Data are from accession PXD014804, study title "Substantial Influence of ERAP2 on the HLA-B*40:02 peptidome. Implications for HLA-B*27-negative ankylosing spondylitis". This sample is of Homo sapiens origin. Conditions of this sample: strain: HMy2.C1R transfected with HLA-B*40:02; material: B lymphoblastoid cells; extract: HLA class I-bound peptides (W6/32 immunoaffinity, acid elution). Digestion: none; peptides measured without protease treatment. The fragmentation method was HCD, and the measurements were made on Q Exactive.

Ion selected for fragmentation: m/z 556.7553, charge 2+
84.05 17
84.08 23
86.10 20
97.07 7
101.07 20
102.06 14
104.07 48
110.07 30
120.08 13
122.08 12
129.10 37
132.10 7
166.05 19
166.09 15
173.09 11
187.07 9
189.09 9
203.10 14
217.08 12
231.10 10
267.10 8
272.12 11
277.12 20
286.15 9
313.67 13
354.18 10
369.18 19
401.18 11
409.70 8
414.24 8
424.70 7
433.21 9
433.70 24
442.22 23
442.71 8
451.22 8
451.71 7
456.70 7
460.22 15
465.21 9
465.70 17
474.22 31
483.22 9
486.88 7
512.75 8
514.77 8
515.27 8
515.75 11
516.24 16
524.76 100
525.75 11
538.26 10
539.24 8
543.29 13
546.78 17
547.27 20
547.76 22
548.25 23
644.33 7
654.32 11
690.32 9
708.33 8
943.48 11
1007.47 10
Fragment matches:
- y1 +F, 166.09
- b2 +RE, 286.15
- b3 +K, 414.24
- b4 +E, 543.29
- b5 +M[+15.9949], 690.32
- b6^2 +Q, 409.70
- b7^2 +E, 474.22
- y2-H2O, 277.12
- b6-NH3^2, 401.18
- b7-H2O^2, 465.21
- b7-NH3^2, 465.70
- parent-CH4SO^2, 524.76
- parent-H2O^2, 547.76
- parent-NH3^2, 548.25
- E-H2O immonium, 84.05
- K-NH3 immonium, 84.08
- Q immonium, 101.07
- E immonium, 102.06
- F immonium, 120.08
Suggested sequence: REKEM[+15.9949]QEF
Estimated confidence: secure
Elemental formula: C46H73N13O17S
Error: -0.7 ppm
Matched intensity: 39%
Bonds covered: 6 of 7
From protein: HIRA-interacting protein 3 (HIRIP3, Q9BW71)
Protein positions: 3-10
Organism: Homo sapiens
Measured neutral mass: 1111.496 Da